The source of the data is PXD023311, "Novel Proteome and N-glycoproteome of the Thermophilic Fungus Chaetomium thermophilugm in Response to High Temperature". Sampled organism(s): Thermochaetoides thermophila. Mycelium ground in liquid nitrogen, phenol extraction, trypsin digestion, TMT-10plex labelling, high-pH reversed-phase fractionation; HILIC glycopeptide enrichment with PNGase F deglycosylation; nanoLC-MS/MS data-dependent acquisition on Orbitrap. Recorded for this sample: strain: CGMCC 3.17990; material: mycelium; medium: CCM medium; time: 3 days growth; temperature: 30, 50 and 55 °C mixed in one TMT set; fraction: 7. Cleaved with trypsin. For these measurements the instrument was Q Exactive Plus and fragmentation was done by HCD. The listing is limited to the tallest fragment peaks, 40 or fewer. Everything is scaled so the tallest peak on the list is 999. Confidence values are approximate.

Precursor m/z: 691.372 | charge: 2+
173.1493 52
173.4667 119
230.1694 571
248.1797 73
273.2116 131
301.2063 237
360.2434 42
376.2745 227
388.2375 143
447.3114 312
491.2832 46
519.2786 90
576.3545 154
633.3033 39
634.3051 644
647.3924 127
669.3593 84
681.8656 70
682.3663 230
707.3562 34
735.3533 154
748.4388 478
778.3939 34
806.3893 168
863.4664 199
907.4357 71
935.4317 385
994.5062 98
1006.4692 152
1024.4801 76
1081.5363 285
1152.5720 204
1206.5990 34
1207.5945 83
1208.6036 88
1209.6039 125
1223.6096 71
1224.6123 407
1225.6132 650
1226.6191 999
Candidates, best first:
1) (tmt)-ASMDTAEAK(tmt) [0.99]
Modified residues: a TMT 6/10/11-plex tag on the N-terminus and a TMT 6/10/11-plex tag on K9
Elemental formula: C52[13C]8H102N12[15N]2O20S
Cleavages seen: 8 of 8
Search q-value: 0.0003
Protein match: Nuclear segregation protein (Bfr1)-like protein (CTHT_0030150, G0S3P7)
Location: 190-198
Protein's organism: Chaetomium thermophilum
Neutral mass: 1380.729 Da
Residues the ladder does not order: none
Assignments: 376.2745 -> y_1+ +K(tmt); 447.3114 -> y_2+ +A; 576.3545 -> y_3+ +E; 647.3924 -> y_4+ +A; 748.4388 -> y_5+ +T; 863.4664 -> y_6+ +D; 994.5062 -> y_7+ +M; 1081.5363 -> y_8+ +S; 301.2063 -> b_1+ +(tmt)-A; 388.2375 -> b_2+ +S; 519.2786 -> b_3+ +M; 634.3051 -> b_4+ +D; 735.3533 -> b_5+ +T; 806.3893 -> b_6+ +A; 935.4317 -> b_7+ +E; 1006.4692 -> b_8+ +A; 273.2116 -> a_1+; 360.2434 -> a_2+; 491.2832 -> a_3+; 707.3562 -> a_5+; 778.3939 -> a_6+; 907.4357 -> a_7+; 682.3663 -> p-H2O++; 230.1694 -> tag ion